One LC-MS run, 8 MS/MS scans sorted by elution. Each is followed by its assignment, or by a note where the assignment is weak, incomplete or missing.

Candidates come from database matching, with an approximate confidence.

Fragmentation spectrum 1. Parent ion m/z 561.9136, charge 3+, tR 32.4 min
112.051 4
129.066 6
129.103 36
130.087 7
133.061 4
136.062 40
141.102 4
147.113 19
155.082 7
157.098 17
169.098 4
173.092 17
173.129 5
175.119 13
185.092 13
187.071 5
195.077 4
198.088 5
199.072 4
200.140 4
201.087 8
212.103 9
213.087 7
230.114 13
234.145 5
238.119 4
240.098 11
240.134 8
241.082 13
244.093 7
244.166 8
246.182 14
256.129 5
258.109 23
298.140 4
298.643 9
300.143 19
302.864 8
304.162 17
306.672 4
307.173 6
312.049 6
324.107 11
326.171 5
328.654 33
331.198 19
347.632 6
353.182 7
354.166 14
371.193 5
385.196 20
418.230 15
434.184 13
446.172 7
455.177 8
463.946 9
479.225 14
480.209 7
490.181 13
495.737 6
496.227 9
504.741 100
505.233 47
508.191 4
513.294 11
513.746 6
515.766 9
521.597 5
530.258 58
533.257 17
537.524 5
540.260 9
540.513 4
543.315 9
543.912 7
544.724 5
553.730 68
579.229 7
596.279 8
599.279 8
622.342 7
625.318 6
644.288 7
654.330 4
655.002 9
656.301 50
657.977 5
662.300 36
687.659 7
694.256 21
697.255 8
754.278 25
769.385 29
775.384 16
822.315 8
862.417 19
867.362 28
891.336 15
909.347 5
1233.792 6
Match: RS(ph)PSADQSLEDSPSK (confidence 0.98)
Calculated mass: 1682.7149 Da
Explained intensity: 26%
Bond coverage: 12 of 14
Protein match: Potassium voltage-gated channel subfamily KQT member 2 (KCNQ2, O43526)
Protein positions: 465-479
Peak annotations: y1 at 147.11, y2 at 234.15, y3 at 331.20, y4 at 418.23, y5 at 533.26, y6 at 662.30, y7 at 775.38, y8 at 862.42, y9++ at 495.74, b2 at 324.11, b4 at 508.19, b5 at 579.23, b6 at 694.26, b6++ at 347.63, b7 at 822.32, b8 at 909.35, b8++ at 455.18, y1-H2O at 129.10, y1-NH3 at 130.09, y3-H2O++ at 157.10, y6-H2O at 644.29, b4-H2O at 490.18, b6-H3PO4 at 596.28, b6-H3PO4++ at 298.64, b8-H2O at 891.34, b8-H2O++ at 446.17, internal PSA-H2O at 238.12, internal PSA at 256.13

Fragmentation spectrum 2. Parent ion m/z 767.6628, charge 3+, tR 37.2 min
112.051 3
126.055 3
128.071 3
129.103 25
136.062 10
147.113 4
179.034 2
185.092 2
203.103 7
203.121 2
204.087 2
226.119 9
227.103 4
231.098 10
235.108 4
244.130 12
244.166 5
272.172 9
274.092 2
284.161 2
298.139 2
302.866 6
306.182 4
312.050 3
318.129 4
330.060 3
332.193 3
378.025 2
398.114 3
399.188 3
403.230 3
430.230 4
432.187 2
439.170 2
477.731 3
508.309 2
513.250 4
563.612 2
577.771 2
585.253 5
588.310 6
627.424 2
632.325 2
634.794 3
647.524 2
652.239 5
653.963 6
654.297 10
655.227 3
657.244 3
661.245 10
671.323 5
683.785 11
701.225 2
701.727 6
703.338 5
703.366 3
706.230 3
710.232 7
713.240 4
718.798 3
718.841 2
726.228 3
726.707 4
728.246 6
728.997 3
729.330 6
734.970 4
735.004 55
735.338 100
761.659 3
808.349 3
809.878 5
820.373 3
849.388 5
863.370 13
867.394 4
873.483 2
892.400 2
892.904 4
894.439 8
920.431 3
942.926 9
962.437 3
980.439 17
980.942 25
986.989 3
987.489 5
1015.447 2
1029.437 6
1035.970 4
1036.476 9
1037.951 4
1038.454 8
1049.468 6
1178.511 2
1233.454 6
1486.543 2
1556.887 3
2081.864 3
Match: KDPEDTAS(ph)KAESVC(cam)DGQAGQK (confidence 0.55); KDPEDT(ph)ASKAESVC(cam)DGQAGQK (confidence 0.45)
Protein match: Isoform 2 of Breast carcinoma-amplified sequence 1 (BCAS1, O75363-2)
Protein positions: 304-324
Peak annotations (first sequence): y1 at 147.11, y3 at 332.19, y4 at 403.23, y6 at 588.31, y7 at 703.34, y8 at 863.37, y8++ at 432.19, y9 at 962.44, y10 at 1049.47, y11 at 1178.51, y15++ at 808.35, y19++ at 1029.44, b2 at 244.13, b5 at 585.25, y1-H2O at 129.10, y16-H3PO4++ at 809.88, y17-H3PO4++ at 867.39, y19-H3PO4++ at 980.44, y20-H3PO4++ at 1037.95, b2-H2O at 226.12, b2-NH3 at 227.10, b9-H3PO4++ at 477.73, b10-H3PO4++ at 513.25, b11-H3PO4++ at 577.77, parent-H3PO4+++ at 735.00, parent-H2O+++ at 761.66, parent-H3PO4+++ iso1 at 735.34, y19-H3PO4++ iso1 at 980.94, y20-H3PO4++ iso1 at 1038.45

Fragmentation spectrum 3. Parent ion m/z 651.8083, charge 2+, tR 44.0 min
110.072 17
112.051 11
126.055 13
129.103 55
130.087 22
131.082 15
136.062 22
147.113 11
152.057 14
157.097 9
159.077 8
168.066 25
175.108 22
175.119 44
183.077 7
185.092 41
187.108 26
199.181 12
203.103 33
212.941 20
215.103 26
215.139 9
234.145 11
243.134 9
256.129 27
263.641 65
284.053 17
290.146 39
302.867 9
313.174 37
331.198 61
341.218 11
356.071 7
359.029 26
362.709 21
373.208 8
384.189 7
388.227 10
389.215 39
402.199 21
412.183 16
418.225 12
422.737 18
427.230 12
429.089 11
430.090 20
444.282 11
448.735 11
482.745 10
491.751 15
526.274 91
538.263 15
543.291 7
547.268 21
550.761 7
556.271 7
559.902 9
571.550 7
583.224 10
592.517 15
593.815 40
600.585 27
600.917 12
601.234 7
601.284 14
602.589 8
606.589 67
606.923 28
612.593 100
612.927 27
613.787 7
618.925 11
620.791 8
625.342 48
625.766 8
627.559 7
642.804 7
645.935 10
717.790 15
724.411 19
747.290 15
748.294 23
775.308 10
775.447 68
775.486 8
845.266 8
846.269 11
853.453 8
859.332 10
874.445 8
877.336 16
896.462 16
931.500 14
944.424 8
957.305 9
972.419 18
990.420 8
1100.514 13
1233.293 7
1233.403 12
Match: TTASS(ph)PPHLPSK (confidence 0.95)
Calculated mass: 1301.6017 Da
Explained intensity: 26%
Bond coverage: 7 of 11
Protein match: Probable ubiquitin carboxyl-terminal hydrolase MINDY-4 (MINDY4, Q4G0A6)
Protein positions: 285-296
Peak annotations: y1 at 147.11, y2 at 234.15, y3 at 331.20, y4 at 444.28, y7 at 775.45, y7++ at 388.23, y10 at 1100.51, y10++ at 550.76, y11++ at 601.28, b2 at 203.10, b8 at 859.33, b9 at 972.42, y1-H2O at 129.10, y1-NH3 at 130.09, y8-H3PO4++ at 422.74, y9-H3PO4 at 931.50, b2-H2O at 185.09, b3-H2O at 256.13, b9-H3PO4 at 874.45, a2 at 175.11, a9 at 944.42, parent-H2O++ at 642.80, immonium H at 110.07

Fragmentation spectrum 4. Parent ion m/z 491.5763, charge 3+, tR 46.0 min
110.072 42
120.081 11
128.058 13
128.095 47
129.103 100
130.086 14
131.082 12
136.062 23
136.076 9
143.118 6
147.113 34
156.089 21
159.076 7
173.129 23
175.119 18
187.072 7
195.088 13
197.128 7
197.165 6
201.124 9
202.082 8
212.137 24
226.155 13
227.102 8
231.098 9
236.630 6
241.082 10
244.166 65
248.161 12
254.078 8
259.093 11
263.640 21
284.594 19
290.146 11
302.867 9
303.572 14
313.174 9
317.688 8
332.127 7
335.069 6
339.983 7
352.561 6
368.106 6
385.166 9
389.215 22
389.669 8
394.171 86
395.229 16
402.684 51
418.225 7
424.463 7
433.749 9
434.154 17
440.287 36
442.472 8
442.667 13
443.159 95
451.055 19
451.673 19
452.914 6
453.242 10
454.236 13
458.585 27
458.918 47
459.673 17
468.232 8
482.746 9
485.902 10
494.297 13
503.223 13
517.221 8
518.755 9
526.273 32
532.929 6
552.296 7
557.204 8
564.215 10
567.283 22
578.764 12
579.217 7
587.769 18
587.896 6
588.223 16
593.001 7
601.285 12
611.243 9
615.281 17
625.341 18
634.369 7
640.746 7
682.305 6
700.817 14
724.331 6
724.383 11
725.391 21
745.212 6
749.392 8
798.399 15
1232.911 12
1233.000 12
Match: KISS(ph)DLDGHPVPK (confidence 0.50); KIS(ph)SDLDGHPVPK (confidence 0.50)
Protein match: Transketolase (TKT, P29401)
Protein positions: 102-114
Peak annotations (first sequence): y1 at 147.11, y2 at 244.17, y4 at 440.29, y6 at 634.37, y6++ at 317.69, y7 at 749.39, b5 at 611.24, b6 at 724.33, b9++ at 517.22, b11++ at 615.28, y1-H2O at 129.10, y1-NH3 at 130.09, y2-H2O at 226.16, y11-H3PO4++ at 567.28, b8-H3PO4 at 798.40, b9-H3PO4++ at 468.23, parent-H3PO4+++ at 458.92, parent-NH3+++ at 485.90, immonium H at 110.07

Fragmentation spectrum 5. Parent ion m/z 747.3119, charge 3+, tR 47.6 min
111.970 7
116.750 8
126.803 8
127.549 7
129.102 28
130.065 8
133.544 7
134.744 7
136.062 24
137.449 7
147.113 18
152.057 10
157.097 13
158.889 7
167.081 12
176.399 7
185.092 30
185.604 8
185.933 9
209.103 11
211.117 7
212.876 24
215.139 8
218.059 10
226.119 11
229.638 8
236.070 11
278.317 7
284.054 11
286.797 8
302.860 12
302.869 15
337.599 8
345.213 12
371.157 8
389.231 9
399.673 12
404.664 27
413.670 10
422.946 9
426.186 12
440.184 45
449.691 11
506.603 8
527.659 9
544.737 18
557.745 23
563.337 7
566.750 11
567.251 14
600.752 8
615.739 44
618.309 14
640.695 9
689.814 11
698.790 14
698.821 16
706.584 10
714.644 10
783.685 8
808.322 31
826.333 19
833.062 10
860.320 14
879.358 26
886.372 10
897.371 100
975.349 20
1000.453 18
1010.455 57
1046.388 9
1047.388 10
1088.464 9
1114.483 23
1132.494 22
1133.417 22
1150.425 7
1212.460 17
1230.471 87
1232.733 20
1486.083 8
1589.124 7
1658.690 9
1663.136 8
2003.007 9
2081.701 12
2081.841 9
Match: AHSENEGTALPSADSC(cam)TS(ph)PTK (confidence 0.80); AHSENEGTALPSADSC(cam)T(ph)SPTK (confidence 0.10); AHSENEGTALPSADS(ph)C(cam)TSPTK (confidence 0.05)
Protein match: Neuron navigator 3 (NAV3, Q8IVL0)
Protein positions: 637-657
Peak annotations (first sequence): y1 at 147.11, y3 at 345.21, y7 at 860.32, y8 at 975.35, y9 at 1046.39, y10 at 1133.42, y11 at 1230.47, y11++ at 615.74, b2 at 209.10, b8 at 826.33, b8++ at 413.67, b9 at 897.37, b10 at 1010.46, y1-H2O at 129.10, y11-H3PO4 at 1132.49, y11-H2O at 1212.46, y11-H3PO4++ at 566.75, y13-H2O++ at 698.79, b8-H2O at 808.32, b8-H2O++ at 404.66, b9-H2O at 879.36, b9-H2O++ at 440.18, internal PS-CO at 157.10, internal PS-H2O at 167.08, internal PS at 185.09, internal PSAD at 371.16, y11-H3PO4++ iso1 at 567.25, y9 iso1 at 1047.39

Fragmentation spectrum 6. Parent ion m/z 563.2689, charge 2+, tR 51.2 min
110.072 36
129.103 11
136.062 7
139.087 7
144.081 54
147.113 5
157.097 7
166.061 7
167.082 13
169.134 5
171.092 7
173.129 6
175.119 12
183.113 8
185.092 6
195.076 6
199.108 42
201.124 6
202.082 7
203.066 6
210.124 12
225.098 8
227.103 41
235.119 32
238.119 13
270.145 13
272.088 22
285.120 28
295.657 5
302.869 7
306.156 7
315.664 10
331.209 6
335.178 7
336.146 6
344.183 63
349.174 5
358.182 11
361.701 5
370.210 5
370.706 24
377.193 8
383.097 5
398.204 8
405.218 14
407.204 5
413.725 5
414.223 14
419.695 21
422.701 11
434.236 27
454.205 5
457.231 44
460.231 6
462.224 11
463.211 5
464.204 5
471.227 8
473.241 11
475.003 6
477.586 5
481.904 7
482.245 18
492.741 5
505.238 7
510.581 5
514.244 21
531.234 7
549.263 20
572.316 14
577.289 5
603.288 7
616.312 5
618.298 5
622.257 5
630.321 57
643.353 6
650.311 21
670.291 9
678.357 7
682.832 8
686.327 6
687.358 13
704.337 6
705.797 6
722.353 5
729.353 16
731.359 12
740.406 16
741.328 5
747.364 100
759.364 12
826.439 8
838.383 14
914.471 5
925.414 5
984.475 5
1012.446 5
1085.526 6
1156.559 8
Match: LSSPATLNS(ph)R (confidence 0.98)
Calculated mass: 1124.5227 Da
Explained intensity: 16%
Bond coverage: 6 of 9
Protein match: Trypsin (P00761)
Protein positions: 98-107
Peak annotations: y1 at 175.12, y5 at 670.29, y6 at 741.33, y7 at 838.38, y7++ at 419.70, y8 at 925.41, y8++ at 463.21, y9 at 1012.45, b2 at 201.12, y3-H3PO4 at 358.18, y5-H3PO4 at 572.32, y6-H3PO4 at 643.35, y7-H3PO4 at 740.41, y7-H3PO4++ at 370.71, y8-H3PO4++ at 414.22, y8-H2O++ at 454.21, y9-H3PO4 at 914.47, b2-H2O at 183.11, b3-H2O at 270.15, a2 at 173.13

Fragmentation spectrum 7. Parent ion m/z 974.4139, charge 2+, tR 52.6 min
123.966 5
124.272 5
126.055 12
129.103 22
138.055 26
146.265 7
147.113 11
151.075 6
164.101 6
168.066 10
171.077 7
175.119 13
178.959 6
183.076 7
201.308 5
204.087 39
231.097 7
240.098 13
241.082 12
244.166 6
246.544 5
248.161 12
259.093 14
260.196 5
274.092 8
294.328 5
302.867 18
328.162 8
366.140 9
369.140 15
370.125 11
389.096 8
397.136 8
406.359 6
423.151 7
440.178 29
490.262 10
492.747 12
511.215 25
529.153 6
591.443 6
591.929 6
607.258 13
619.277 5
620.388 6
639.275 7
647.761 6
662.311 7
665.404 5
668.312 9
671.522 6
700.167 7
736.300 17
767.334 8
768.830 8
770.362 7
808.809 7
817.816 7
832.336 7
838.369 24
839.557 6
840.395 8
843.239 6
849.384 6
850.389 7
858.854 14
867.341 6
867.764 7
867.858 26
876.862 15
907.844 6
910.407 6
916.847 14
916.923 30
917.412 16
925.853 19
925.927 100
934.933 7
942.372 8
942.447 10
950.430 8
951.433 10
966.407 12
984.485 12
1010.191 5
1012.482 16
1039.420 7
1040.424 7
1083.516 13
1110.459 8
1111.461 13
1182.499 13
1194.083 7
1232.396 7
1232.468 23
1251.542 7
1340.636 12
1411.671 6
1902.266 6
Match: (pyro)-QQEAAQQAATATASEHS(ph)R (confidence 0.60); (pyro)-QQEAAQQAATATAS(ph)EHSR (confidence 0.35)
Protein match: Sodium channel protein type 1 subunit alpha (SCN1A, P35498)
Protein positions: 454-471
Peak annotations (first sequence): y1 at 175.12, y7 at 867.34, y9 at 1039.42, y10 at 1110.46, b2 at 240.10, b3 at 369.14, b4 at 440.18, b5 at 511.22, b6 at 639.28, b7 at 767.33, b8 at 838.37, y6-H3PO4 at 668.31, y8-H3PO4 at 840.40, y10-H3PO4 at 1012.48, y11-H3PO4 at 1083.52, b4-NH3 at 423.15, y9 iso1 at 1040.42

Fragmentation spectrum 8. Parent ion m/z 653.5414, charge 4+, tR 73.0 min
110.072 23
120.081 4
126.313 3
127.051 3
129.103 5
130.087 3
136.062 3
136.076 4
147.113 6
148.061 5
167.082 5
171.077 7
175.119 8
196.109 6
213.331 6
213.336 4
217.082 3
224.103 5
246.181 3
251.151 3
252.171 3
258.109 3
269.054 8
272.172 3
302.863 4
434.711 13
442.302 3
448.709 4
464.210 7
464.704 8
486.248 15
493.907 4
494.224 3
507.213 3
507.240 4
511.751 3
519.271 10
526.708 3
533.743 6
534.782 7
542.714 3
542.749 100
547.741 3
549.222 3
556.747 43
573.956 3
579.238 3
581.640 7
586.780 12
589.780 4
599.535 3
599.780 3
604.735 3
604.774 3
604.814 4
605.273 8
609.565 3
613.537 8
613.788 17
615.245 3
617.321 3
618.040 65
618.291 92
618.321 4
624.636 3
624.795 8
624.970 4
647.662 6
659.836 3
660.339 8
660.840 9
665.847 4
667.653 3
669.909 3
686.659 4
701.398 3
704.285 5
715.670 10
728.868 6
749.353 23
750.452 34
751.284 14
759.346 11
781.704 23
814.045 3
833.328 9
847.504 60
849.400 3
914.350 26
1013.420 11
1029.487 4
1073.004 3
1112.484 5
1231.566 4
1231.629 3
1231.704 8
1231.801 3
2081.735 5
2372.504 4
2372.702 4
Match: TS(ph)PTSGEGARPGGIIHVYGDDSSDR (confidence 0.90); T(ph)SPTSGEGARPGGIIHVYGDDSSDR (confidence 0.10)
Calculated mass: 2610.1348 Da
Explained intensity: 20%
Bond coverage: 12 of 24
Protein match: C-Jun-amino-terminal kinase-interacting protein 3 (MAPK8IP3, Q9UPT6)
Protein positions: 1190-1214
Peak annotations (first sequence): y1 at 175.12, y4 at 464.21, y5 at 579.24, y7 at 751.28, y8 at 914.35, y9 at 1013.42, y9++ at 507.21, y18+++ at 624.64, y19+++ at 667.65, y20++ at 1029.49, y20+++ at 686.66, y21++ at 1073.00, y21+++ at 715.67, y22+++ at 749.35, y23+++ at 781.70, b2 at 269.05, b17++ at 849.40, b2-H3PO4 at 171.08, immonium H at 110.07, immonium Y at 136.08, y18+++ iso1 at 624.97

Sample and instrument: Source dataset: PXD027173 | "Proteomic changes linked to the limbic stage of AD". This one is from Homo sapiens. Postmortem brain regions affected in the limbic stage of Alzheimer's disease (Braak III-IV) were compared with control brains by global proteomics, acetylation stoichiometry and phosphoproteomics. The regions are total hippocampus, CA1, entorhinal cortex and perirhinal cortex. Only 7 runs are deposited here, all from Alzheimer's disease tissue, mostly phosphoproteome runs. Sample conditions: material: brain tissue, entorhinal cortex; clinical group: Alzheimer's disease (Braak stage III-IV); extract: Fe(III)-IMAC phosphopeptide enrichment. Proteins were cut into peptides with trypsin. Spectra from Q Exactive HF, fragmentation method HCD.